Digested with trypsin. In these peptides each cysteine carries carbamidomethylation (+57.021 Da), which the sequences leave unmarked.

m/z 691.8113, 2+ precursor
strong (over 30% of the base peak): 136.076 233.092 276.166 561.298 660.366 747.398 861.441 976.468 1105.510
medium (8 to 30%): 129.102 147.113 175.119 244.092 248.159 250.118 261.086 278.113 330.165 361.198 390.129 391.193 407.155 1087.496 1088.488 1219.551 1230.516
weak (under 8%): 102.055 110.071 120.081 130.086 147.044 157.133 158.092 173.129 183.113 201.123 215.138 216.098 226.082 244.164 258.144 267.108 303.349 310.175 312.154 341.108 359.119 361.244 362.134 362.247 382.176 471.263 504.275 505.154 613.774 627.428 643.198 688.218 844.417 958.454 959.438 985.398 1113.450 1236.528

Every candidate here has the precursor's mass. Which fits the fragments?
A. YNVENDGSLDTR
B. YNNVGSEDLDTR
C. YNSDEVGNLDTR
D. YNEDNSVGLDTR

(D)

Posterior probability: 99%
Matched peaks: 102.055: immonium E, 136.076: immonium Y, 158.092: y1-NH3, 175.119: y1, 216.098: internal NE-CO, 226.082: internal NE-H2O, 244.092: internal NE, 250.118: a2, 261.086: b2-NH3, 276.166: y2, 278.113: b2, 312.154: internal LDT-H2O, 330.165: internal LDT, 341.108: internal NED-H2O, 359.119: internal NED, 390.129: b3-NH3, 391.193: y3, 407.155: b3, 504.275: y4, 505.154: b4-NH3, 561.298: y5, 660.366: y6, 747.398: y7, 844.417: y8-NH3, 861.441: y8, 958.454: y9-H2O, 959.438: y9-NH3, 976.468: y9, 1087.496: y10-H2O, 1088.488: y10-NH3, 1105.510: y10, 1219.551: y11